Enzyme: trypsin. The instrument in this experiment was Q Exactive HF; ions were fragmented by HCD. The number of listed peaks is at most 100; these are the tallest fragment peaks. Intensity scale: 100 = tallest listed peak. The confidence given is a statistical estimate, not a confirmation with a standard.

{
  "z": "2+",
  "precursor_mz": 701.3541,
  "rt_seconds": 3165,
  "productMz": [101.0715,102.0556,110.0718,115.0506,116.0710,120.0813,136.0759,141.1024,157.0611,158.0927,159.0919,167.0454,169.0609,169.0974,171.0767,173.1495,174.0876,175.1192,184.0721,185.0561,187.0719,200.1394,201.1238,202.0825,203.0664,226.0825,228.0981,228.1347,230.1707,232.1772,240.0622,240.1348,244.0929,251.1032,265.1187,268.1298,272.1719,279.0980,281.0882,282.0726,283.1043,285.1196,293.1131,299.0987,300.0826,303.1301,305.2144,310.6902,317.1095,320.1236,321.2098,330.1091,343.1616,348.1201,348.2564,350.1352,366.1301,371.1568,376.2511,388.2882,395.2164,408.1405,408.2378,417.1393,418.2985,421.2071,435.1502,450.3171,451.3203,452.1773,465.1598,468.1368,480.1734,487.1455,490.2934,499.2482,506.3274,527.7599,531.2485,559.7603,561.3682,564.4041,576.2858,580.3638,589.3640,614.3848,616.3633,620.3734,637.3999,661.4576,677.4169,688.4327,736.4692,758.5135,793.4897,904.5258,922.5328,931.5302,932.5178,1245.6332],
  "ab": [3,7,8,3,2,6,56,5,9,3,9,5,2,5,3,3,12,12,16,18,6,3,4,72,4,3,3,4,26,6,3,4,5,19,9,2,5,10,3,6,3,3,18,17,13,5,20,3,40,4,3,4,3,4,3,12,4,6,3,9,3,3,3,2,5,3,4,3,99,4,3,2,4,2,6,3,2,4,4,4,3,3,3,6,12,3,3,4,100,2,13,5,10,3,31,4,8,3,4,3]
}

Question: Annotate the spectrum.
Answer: 451.3203 [y1] | 637.3999 [y2] | 736.4692 [y3] | 793.4897 [y4] | 922.5328 [y5] | 202.0825 [b2] | 317.1095 [b3] | 480.1734 [b4] | 620.3734 [y2-NH3] | 904.5258 [y5-H2O] | 184.0721 [b2-H2O] | 185.0561 [b2-NH3] | 299.0987 [b3-H2O] | 300.0826 [b3-NH3] | 174.0876 [a2] | 452.1773 [a4] | 169.0609 [internal-EG-H2O] | 187.0719 [internal-EG] | 203.0664 [internal-SD] | 251.1032 [internal-DY-CO] | 265.1187 [internal-YE-CO] | 279.0980 [internal-DY] | 293.1131 [internal-YE] | 348.1201 [internal-SDY-H2O] | 350.1352 [internal-YEG] | 366.1301 [internal-SDY] | 408.1405 [internal-DYE] | 465.1598 [internal-DYEG] | 102.0556 [Imm-E] | 136.0759 [Imm-Y] | 159.0919 [Imm-W] | 305.2144 [tag ion]

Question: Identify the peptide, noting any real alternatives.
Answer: NSDYEGVWK[TMTpro]
Estimated probability: 99%

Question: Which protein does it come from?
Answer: Calnexin homolog 1 (CNX1, P29402), residues 48 to 56 (shared; other genes: 2).

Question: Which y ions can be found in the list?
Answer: y1, y2, y3, y4 and y5.